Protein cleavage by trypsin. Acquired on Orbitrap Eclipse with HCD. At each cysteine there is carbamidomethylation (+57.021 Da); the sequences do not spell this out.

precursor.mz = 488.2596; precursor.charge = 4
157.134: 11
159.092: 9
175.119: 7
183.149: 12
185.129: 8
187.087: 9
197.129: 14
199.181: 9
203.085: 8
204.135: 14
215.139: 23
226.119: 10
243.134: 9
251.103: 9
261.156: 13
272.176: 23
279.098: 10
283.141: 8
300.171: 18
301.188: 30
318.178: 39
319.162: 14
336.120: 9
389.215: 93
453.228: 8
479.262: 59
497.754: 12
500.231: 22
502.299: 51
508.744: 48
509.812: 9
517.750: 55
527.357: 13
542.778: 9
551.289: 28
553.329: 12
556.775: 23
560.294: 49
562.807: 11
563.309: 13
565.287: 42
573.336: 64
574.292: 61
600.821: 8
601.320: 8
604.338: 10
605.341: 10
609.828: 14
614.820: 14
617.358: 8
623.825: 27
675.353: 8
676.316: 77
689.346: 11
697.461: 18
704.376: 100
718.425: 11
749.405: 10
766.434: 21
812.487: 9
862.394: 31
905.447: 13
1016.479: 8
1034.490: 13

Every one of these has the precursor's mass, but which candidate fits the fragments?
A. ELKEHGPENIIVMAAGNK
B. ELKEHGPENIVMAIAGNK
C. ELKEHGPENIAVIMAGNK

Choose B, ELKEHGPENIVMAIAGNK. Counting the matched b and y ions gives 7 for A, 12 for B and 7 for C.

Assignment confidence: 0.99
Annotation: y7 at 704.376; y4 at 389.215; y6 at 573.336; b10²⁺ at 574.292; b9²⁺ at 517.750; y5 at 502.299; b9-H2O²⁺ at 508.744; b10-H2O²⁺ at 565.287; y3 at 318.178; b11²⁺ at 623.825; a2 at 215.139; b11-H2O²⁺ at 614.820; y2 at 261.156; b9 at 1034.490; internal AI-CO at 157.134; b12²⁺ at 689.346; b2 at 243.134; internal MA at 203.085; b9-H2O at 1016.479; internal AI at 185.129